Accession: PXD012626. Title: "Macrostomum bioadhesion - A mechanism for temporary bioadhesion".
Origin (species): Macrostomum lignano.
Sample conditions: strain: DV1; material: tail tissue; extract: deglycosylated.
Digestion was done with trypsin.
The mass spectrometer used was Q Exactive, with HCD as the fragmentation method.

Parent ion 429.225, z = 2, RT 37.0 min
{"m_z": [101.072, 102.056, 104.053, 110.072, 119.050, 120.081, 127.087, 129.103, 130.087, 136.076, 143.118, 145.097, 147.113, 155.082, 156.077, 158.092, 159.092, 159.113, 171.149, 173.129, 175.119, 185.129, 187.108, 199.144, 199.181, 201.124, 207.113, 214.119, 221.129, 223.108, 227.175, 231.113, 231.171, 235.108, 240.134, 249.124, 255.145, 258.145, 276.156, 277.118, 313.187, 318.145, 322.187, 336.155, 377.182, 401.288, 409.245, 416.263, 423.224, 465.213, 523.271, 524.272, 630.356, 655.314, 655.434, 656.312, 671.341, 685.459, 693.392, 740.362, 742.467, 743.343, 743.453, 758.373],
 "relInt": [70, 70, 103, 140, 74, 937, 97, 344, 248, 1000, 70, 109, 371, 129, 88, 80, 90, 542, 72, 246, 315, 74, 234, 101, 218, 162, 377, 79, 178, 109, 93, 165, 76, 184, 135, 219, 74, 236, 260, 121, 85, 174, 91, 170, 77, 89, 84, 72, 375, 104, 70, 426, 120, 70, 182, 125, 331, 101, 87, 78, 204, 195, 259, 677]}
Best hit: VSFTFEK
Match probability: 0.99
Other contenders: none close
PTMs: none
Formula: C41H60N8O12
Observed mass: 856.435 Da
Order not fixed by the main ion series: none
Assignments:
120.08 imm(F)
758.37 y6
159.11 a2
524.27 y4
423.22 y3
147.11 y1
129.10 y1-H2O
671.34 y5
276.16 y2
130.09 y1-NH3
258.15 y2-H2O
187.11 b2
318.15 SFT-H2O internal
336.16 SFT internal
740.36 y6-H2O
102.06 imm(E)